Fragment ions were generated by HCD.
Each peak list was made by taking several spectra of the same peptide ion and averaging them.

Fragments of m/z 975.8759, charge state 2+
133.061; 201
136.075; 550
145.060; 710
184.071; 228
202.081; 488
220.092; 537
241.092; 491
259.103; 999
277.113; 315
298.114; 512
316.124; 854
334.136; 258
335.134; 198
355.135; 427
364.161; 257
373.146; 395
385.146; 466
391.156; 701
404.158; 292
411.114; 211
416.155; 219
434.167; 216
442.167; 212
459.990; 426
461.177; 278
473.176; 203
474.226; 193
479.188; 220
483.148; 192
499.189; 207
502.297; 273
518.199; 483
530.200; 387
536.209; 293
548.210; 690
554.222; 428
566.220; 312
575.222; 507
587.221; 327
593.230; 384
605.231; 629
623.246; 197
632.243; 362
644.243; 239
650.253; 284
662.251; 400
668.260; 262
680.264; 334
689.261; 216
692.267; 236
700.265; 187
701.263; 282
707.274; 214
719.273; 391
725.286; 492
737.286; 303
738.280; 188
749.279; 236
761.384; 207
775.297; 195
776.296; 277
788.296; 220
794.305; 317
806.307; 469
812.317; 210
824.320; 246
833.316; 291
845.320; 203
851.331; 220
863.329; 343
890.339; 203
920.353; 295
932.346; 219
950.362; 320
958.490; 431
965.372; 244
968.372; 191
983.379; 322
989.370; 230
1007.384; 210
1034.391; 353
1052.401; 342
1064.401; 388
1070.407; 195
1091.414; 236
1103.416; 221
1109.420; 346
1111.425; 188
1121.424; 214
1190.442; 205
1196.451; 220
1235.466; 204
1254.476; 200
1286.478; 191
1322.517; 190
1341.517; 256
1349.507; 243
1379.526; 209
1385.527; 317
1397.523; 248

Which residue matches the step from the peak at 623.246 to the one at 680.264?
Spacing 57.018 -> glycine (G), residue mass 57.021.

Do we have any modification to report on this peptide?
No, none.

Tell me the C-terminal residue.
Glycine (G)

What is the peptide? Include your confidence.
  GGSGGSYGGGSGSGGGSGGGYGGGSGG | secure

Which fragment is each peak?
259.10  b4
316.12  b5
145.06  internal GS
391.16  y6
548.21  b7-18
605.23  b8-18
136.08  imm. Y
220.09  y3
298.11  b5-18
725.29  y10
241.09  b4-18
202.08  b3
806.31  b11-18
385.15  b6-18
554.22  y7
662.25  b9-18
373.15  y6-18
719.27  b10-18
1064.40  b15-18
593.23  y8-18
1109.42  y16-18
863.33  b12-18
1052.40  y15-18
680.26  b9
983.38  y14
950.36  b13-18
1385.53  y20
794.31  y11-18
277.11  y4
566.22  b7
737.29  b10
536.21  y7-18
650.25  y9-18
668.26  y9
334.14  y5
1397.52  b20
824.32  b11
965.37  y14-18
184.07  b3-18
851.33  y12-18
1196.45  y17-18
1121.42  b16-18
707.27  y10-18
1007.38  b14-18
812.32  y11
1379.53  b20-18
133.06  y2
335.13  internal YGGG
623.25  b8
1070.41  y15
968.37  b13
738.28  b10 M+1

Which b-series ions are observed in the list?
b3, b4, b5, b7, b8, b9, b10, b11, b13 and b20.

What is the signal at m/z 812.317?
Identity of m/z 812.317: y11 - the last 11 residues (SGGGYGGGSGG), charge 1+.